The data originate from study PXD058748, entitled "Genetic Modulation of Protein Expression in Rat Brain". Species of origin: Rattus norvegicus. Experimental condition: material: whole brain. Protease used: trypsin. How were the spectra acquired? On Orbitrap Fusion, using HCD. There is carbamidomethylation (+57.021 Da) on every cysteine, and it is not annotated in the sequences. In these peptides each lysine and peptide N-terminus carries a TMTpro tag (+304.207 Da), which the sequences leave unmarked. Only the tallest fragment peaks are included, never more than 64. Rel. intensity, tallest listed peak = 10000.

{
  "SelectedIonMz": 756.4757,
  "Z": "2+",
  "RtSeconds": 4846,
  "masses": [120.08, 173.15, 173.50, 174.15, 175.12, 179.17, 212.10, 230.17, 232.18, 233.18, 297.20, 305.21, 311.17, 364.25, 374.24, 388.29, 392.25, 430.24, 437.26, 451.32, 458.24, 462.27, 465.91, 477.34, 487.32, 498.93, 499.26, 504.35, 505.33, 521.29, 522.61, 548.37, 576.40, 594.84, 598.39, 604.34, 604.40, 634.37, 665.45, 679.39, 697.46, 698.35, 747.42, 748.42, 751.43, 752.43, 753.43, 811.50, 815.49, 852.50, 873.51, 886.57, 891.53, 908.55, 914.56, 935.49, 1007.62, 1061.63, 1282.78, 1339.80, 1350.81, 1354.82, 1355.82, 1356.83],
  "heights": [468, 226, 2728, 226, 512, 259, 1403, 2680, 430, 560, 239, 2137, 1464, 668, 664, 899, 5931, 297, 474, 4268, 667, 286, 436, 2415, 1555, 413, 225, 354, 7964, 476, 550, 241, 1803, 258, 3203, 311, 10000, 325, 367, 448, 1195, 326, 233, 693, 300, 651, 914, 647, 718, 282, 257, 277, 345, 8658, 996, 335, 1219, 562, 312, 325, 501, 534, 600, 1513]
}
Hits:
  SIVPNVFK [0.99]
Precursor error: +0.0 ppm
Share of listed intensity explained: 72%
Bond coverage: 7 of 7
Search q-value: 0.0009
Residues the ladder does not order: none
Identified fragments: {"b3": 604.40, "y5": 908.55, "b2": 505.33, "b1": 392.25, "y1": 451.32, "y2": 598.39, "a2": 477.34, "intact tag": 305.21, "a3": 576.40, "b2-H2O": 487.32, "int(VPN)": 311.17, "int(PN)": 212.10, "y6": 1007.62, "y3": 697.46, "b6": 914.56, "b5": 815.49, "a1": 364.25, "int(PNVF)": 458.24, "y4": 811.50, "b7": 1061.63, "imm. F": 120.08, "y5-NH3": 891.53, "a6": 886.57}